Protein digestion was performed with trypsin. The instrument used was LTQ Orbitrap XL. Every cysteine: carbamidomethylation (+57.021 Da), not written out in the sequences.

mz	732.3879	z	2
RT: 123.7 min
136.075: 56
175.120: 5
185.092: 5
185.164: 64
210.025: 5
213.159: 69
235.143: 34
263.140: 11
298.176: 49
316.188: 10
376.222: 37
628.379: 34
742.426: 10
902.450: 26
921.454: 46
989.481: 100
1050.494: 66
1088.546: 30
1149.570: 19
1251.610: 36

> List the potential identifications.
LVYVSCNPATLAR
Match confidence: confident
Next best: nothing close

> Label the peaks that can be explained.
[(175.120, "y1"), (628.379, "y6"), (742.426, "y7"), (902.450, "y8"), (989.481, "y9"), (1088.546, "y10"), (1251.610, "y11"), (213.159, "b2"), (376.222, "b3"), (185.164, "a2"), (235.143, "int(VY-CO)"), (263.140, "int(VY)"), (136.075, "Y immonium")]